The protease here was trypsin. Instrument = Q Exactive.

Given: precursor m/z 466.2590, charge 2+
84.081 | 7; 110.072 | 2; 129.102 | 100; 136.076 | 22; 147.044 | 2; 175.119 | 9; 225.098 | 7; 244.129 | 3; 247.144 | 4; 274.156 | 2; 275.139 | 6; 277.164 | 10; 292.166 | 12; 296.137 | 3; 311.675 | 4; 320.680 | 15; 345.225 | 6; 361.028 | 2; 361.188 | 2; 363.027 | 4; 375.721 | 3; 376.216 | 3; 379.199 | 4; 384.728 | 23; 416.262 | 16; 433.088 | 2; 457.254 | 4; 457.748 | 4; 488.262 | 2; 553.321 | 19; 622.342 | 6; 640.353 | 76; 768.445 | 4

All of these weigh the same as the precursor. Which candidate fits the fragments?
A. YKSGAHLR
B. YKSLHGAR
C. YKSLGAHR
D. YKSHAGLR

(D)

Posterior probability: 0.99
Matched peaks: 84.081 [immonium K-NH3]; 110.072 [immonium H]; 136.076 [immonium Y]; 175.119 [y1]; 225.098 [int SH]; 274.156 [b2-H2O]; 275.139 [b2-NH3]; 277.164 [y5^2]; 292.166 [b2]; 296.137 [int SHA]; 311.675 [y6-H2O^2]; 320.680 [y6^2]; 345.225 [y3]; 361.188 [b3-H2O]; 375.721 [y7-H2O^2]; 376.216 [y7-NH3^2]; 379.199 [b3]; 384.728 [y7^2]; 416.262 [y4]; 457.254 [precursor-H2O^2]; 457.748 [precursor-NH3^2]; 553.321 [y5]; 622.342 [y6-H2O]; 640.353 [y6]; 768.445 [y7]